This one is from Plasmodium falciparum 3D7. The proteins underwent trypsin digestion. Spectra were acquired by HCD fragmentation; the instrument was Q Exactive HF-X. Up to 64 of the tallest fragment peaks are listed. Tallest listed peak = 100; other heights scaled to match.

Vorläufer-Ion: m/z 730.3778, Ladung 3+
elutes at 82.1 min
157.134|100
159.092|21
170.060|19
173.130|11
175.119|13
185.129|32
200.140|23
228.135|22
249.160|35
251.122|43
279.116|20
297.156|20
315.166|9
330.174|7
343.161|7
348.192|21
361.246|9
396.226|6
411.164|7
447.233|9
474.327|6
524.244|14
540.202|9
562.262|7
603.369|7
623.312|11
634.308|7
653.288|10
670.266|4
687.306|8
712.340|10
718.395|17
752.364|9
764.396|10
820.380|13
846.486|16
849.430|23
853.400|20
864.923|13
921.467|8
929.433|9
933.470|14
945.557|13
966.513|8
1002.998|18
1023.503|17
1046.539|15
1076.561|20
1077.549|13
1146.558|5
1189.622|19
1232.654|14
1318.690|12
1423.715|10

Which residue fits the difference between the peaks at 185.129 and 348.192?
Delta = 163.063; match: tyrosine (Y) (residue mass 163.063).

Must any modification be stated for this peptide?
Modifications to report: none.

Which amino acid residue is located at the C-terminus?
It is lysine (K).

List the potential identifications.
AIYLSDAHEINLMDELTLK
Match confidence: secure
Next best: none in contention

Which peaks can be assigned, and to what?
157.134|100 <a2>
159.092|21 <?>
170.060|19 <?>
173.130|11 <?>
175.119|13 <?>
185.129|32 <b2>
200.140|23 <?>
228.135|22 <?>
249.160|35 <?>
251.122|43 <?>
279.116|20 <?>
297.156|20 <?>
315.166|9 <?>
330.174|7 <?>
343.161|7 <?>
348.192|21 <b3>
361.246|9 <y3>
396.226|6 <?>
411.164|7 <internal SDAH>
447.233|9 <?>
474.327|6 <y4>
524.244|14 <?>
540.202|9 <?>
562.262|7 <?>
603.369|7 <y5>
623.312|11 <?>
634.308|7 <?>
653.288|10 <?>
670.266|4 <?>
687.306|8 <?>
712.340|10 <?>
718.395|17 <y6>
752.364|9 <?>
764.396|10 <?>
820.380|13 <?>
846.486|16 <?>
849.430|23 <y7>
853.400|20 <?>
864.923|13 <y15 2+>
921.467|8 <y16 2+>
929.433|9 <?>
933.470|14 <?>
945.557|13 <?>
966.513|8 <?>
1002.998|18 <y17 2+>
1023.503|17 <?>
1046.539|15 <?>
1076.561|20 <y9>
1077.549|13 <?>
1146.558|5 <?>
1189.622|19 <?>
1232.654|14 <?>
1318.690|12 <y11>
1423.715|10 <?>

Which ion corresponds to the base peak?
The ion a2 accounts for m/z 157.134: the first 2 residues (AI), charge 1+, minus CO.

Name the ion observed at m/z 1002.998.
The ion observed at m/z 1002.998 is y17 2+. It represents the last 17 residues (YLSDAHEINLMDELTLK), charge 2+.